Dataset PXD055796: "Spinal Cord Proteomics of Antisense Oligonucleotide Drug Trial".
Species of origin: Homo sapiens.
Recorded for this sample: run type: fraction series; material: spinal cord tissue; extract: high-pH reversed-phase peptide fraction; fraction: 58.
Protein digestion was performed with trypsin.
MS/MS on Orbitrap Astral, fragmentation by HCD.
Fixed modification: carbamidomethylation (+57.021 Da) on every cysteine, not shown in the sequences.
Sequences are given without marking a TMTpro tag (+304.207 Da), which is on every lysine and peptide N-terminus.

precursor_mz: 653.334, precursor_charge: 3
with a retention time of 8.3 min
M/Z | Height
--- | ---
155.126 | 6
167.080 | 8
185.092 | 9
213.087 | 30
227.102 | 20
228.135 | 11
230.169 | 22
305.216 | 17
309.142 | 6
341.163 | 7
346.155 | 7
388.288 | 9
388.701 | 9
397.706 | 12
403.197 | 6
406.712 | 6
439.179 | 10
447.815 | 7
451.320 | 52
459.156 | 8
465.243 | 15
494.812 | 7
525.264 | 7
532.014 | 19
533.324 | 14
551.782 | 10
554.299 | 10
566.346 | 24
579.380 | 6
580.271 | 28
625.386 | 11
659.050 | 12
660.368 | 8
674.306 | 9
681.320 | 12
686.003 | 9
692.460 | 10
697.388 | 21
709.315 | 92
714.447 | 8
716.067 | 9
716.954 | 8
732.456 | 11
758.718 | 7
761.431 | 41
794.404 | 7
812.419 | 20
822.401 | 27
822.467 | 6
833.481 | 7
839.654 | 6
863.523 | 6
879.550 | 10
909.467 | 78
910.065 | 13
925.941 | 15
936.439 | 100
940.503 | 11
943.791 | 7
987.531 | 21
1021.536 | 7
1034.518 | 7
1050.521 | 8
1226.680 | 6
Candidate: CDEINLPDMDK
Reliability: confident
Other contenders: none
Modifications: only the fixed ones; Bonds covered: 10 of 10; Protein's organism: Homo sapiens; Specificity: one end was not made by the enzyme
Annotated peaks: 185.09 is int. PD-CO; 213.09 is int. PD; 228.14 is int. IN; 305.22 is cleaved tag; 397.71 is y4-H2O++; 406.71 is y4++; 451.32 is y1; 459.16 is int. PDMD; 465.24 is b1; 566.35 is y2; 580.27 is b2; 681.32 is a3; 697.39 is y3; 709.32 is b3; 794.40 is y4-H2O; 812.42 is y4; 822.40 is b4; 909.47 is y5; 936.44 is b5